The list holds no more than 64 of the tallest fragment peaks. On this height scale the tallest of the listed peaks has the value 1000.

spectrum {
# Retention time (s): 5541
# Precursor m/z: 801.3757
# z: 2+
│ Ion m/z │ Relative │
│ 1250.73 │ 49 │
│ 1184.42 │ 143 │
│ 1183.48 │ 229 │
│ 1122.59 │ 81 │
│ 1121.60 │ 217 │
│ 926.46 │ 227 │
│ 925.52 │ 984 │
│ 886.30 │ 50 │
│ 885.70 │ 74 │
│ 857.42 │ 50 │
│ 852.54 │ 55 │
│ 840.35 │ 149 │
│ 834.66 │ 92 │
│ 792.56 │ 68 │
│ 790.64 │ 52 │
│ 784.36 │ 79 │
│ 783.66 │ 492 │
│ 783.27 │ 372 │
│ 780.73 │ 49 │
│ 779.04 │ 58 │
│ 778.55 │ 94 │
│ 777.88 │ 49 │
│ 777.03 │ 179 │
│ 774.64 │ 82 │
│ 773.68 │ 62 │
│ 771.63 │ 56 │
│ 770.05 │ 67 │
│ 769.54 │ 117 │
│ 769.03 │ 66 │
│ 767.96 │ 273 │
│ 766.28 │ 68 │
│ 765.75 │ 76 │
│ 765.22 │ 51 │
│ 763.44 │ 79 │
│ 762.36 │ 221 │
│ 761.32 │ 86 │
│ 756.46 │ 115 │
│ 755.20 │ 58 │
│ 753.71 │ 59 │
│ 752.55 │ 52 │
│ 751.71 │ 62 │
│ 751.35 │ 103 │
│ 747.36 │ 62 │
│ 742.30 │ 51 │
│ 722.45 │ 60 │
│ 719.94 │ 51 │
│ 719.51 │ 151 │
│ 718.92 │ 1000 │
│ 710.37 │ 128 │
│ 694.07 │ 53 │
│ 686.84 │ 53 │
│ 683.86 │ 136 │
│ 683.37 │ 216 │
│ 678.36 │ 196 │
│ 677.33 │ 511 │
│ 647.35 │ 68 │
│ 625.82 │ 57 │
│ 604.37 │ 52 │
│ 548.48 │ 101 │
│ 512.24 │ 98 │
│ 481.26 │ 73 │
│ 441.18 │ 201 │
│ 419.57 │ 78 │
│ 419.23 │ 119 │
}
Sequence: [TMTpro]-NPMDYPVEDAF (confidence 99%)
Chemical formula: C66[13C]7H105N13[15N]2O23S
Calculated mass: 1600.7404 Da
Matched intensity: 37%
Bond coverage: 6 of 10
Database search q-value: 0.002
Protein match: Retinoic acid-induced protein 3 (GPRC5A, Q8NFJ5)
Position in protein: 273-283
Order not fixed by the main ion series: P2-M3, P6-V7, D9-F11
Matched peaks: b1 419.23; y4 481.26; b3 647.35; y6 677.33; y6 isotope 678.36; b4 762.36; b4 isotope 763.44; y7 840.35; b5 925.52; b5 isotope 926.46; b7 1121.60; b7 isotope 1122.59; y10 1183.48; y10 isotope 1184.42; b8 1250.73

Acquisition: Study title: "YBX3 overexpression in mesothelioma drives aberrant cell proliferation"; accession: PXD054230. organism=Homo sapiens. Recorded for this sample: material: cultured cells; extract: OOPS interface (RNA-bound proteins); mixed conditions: mesothelioma patient-derived cell lines 7T, 8T, 13T and healthy primary control cells. Proteolysis was carried out with trypsin. The fragmentation method was CID, and the measurements were made on Orbitrap Fusion Lumos. Low-resolution MS/MS; allow 0.5 m/z on fragment masses.